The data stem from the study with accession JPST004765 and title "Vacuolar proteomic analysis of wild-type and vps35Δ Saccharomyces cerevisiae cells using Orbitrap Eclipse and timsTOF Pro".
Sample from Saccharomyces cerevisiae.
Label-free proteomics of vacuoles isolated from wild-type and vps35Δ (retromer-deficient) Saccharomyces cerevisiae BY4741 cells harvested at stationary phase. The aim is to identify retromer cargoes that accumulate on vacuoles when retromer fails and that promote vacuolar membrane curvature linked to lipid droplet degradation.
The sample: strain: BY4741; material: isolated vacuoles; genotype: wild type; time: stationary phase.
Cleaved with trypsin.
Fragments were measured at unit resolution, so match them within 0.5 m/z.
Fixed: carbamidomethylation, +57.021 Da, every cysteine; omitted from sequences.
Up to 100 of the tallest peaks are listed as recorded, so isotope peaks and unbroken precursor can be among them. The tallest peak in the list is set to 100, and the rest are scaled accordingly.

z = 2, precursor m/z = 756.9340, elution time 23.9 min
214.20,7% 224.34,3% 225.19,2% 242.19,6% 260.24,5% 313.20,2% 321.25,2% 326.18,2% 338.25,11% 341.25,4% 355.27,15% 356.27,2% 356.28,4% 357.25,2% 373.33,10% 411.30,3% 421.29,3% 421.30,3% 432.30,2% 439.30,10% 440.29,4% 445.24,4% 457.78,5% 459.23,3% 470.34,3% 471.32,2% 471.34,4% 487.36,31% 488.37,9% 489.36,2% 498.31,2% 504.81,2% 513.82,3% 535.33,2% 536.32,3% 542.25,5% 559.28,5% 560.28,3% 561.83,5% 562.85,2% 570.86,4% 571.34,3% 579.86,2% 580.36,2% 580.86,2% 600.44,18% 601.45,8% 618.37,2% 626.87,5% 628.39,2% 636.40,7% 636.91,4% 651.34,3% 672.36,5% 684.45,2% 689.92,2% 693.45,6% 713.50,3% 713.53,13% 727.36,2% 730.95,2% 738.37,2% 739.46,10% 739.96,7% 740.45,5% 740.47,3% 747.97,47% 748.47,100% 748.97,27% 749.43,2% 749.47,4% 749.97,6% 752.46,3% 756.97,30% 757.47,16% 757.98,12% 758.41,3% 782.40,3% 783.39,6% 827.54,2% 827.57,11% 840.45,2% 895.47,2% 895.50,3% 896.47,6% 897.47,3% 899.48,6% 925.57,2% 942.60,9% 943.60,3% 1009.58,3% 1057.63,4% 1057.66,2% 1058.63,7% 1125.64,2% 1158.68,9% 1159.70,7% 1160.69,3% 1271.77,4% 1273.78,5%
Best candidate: QLLTDDNLLNIIK
Match confidence: firm
Lower-ranked matches: none
Modified residues: none; Calculated mass: 1511.8559 Da; Explained intensity: 39%; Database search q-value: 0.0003; Protein: Triacylglycerol lipase 3 (TGL3, P40308); Residues: 256-268; Taxon: Saccharomyces cerevisiae; Measured neutral mass: 1511.853 Da; Order not fixed by the main ion series: Q1-L2, I12-K13
Fragment annotation: y2 +IK = 260.24 | y3 +I = 373.33 | y4 +N = 487.36 | y5 +L = 600.44 | y6 +L = 713.53 | y7 +N = 827.57 | y8 +D = 942.60 | y9 +D = 1057.63 | y10 +T = 1158.68 | y11 +L = 1271.77 | b3 +QLL = 355.27 | b5 +TD = 571.34 | y4-NH3 = 470.34 | y8-NH3 = 925.57 | b3-NH3 = 338.25 | b4-NH3 = 439.30 | b7-H2O = 782.40 | b7-NH3 = 783.39 | b8-H2O = 895.50 | b8-NH3 = 896.47 | b9-NH3 = 1009.58 | a2 = 214.20 | precursor-H2O^2+ = 747.97 | y4 M+1 = 488.37 | y5 M+1 = 601.45 | b8-NH3 M+1 = 897.47 | y8 M+1 = 943.60 | y10 M+1 = 1159.70